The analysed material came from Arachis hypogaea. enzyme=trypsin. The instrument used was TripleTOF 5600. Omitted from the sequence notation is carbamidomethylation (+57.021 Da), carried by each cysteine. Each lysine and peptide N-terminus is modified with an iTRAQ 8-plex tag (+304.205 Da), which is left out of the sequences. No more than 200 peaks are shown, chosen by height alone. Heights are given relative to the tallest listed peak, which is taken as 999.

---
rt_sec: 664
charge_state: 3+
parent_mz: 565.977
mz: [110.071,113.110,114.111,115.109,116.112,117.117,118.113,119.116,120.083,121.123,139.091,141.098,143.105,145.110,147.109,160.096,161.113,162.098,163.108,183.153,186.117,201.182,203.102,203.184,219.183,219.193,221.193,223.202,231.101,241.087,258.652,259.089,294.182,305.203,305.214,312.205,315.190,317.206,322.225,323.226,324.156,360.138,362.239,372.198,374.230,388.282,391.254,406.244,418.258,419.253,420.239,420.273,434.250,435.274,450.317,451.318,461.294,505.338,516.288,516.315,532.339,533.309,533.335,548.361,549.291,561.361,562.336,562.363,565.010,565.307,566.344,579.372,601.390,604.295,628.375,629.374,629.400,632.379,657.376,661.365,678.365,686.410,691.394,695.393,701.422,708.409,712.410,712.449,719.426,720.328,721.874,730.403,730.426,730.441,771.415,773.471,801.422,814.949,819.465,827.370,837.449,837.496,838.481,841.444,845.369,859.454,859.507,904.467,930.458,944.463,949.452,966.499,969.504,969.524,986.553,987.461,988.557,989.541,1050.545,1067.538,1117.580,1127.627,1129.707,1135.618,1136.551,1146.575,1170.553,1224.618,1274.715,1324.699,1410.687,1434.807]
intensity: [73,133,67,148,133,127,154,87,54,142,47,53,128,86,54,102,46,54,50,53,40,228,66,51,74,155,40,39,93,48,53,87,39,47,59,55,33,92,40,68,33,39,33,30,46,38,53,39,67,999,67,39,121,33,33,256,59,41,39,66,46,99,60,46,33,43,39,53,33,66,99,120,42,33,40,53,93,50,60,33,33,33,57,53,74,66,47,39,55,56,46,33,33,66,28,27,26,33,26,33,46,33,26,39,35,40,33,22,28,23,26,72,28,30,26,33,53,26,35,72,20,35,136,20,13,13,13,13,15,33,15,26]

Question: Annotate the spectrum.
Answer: y1 +K = 451.32; y2 +Q = 579.37; y3 +E = 708.41; y4 +E = 837.45; y5 +E = 966.50; y6 +T = 1067.54; b1 +N = 419.25; b2 +P = 516.32; b3 +L = 629.40; b4 +T = 730.44; b7 +EEE = 1117.58; y2-H2O = 561.36; y2-NH3 = 562.34; y3-NH3 = 691.39; y6-NH3 = 1050.55; a1 = 391.25; a3 = 601.39; int(TEE) = 360.14; reporter = 113.11; reporter = 114.11; reporter = 115.11; reporter = 116.11; reporter = 117.12; reporter = 118.11; reporter = 119.12

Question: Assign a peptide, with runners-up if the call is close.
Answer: NPLTEEEQK, 99%

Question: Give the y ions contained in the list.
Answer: y1, y2, y3, y4, y5 and y6.

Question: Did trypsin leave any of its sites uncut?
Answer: None present.

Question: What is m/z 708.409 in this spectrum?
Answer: m/z 708.409 is identified as y3, representing the last 3 residues (EQK), charge 1+.

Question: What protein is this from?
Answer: ER membrane protein complex subunit 10 (Ahy_B04g073637, A0A444ZQW5), residues 110 to 118 (shared; other genes: 1).